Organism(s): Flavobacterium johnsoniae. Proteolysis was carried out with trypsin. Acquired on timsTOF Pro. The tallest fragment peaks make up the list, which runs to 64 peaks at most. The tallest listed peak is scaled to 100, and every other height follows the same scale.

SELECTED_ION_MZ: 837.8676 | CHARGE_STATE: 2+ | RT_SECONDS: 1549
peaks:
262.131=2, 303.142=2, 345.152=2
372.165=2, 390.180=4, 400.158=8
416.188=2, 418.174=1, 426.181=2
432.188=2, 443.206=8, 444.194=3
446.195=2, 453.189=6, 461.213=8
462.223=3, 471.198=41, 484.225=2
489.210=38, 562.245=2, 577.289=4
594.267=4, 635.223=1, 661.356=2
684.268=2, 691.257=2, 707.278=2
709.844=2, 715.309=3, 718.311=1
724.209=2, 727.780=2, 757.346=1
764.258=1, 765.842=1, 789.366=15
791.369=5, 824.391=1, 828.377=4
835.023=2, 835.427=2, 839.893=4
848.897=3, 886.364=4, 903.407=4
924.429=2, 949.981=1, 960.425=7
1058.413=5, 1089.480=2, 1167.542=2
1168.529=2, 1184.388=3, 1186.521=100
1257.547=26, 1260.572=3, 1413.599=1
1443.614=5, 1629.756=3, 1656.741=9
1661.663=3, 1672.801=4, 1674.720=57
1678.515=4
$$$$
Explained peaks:
m/z 577.289: y5
m/z 789.366: y7
m/z 903.407: y8
m/z 960.425: y9
m/z 1089.480: y10
m/z 1186.521: y11
m/z 1257.547: y12
m/z 1443.614: y13
m/z 765.842: y14²⁺
m/z 418.174: b4
m/z 489.210: b5
m/z 715.309: b7
m/z 886.364: b9
m/z 1413.599: b14
m/z 443.206: y8-H2O²⁺
m/z 1168.529: y11-H2O
m/z 400.158: b4-H2O
m/z 471.198: b5-H2O
m/z 390.180: a4
m/z 461.213: a5
m/z 1674.720: prec
Rank 1: SGSWAPQ(deam)GNPDDSIDK [0.99]
Mods: deamidation on Q7
Molecular formula: C70H103N19O29
Precursor error: +2.2 ppm
Explained intensity: 75%
Taxon: Flavobacterium johnsoniae
Precursor neutral mass: 1673.721 Da
Residues whose order the peaks leave open: S1-G2, P10-D11, D12-I14, D15-K16